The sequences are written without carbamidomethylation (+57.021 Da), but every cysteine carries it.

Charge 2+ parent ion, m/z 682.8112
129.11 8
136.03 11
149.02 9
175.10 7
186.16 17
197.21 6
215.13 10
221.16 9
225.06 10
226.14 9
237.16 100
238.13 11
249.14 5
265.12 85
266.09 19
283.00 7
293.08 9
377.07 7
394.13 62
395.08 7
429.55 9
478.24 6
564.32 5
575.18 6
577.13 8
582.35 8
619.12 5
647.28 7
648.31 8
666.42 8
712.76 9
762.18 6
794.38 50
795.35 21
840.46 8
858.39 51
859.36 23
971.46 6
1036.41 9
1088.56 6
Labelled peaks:
* 858.39 = y7
* 429.55 = y7++
* 971.46 = y8 +I
* 265.12 = b2 +TY
* 394.13 = b3 +E
* 129.11 = y1-H2O
* 840.46 = y7-H2O
* 237.16 = a2
* 136.03 = immonium Y
* 395.08 = b3 13C
* 859.36 = y7 13C
What it could be:
* TYEIPDSM[+15.9949]QHK (prob. 0.90)
Error: +0.0 ppm
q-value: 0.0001
Order taken from the database: T1-Y2, P5-K11

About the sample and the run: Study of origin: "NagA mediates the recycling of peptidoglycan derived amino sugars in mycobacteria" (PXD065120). In terms of species, the sample is from Mycolicibacterium smegmatis. Conditions of this sample: material: whole cells; medium: Middlebrook 7H9; time: mid-exponential phase (OD600 0.8); genotype: nagA deletion mutant. The proteins were cleaved with trypsin. Acquisition instrument: Orbitrap Fusion. Fragment m/z values are accurate only to about 0.5.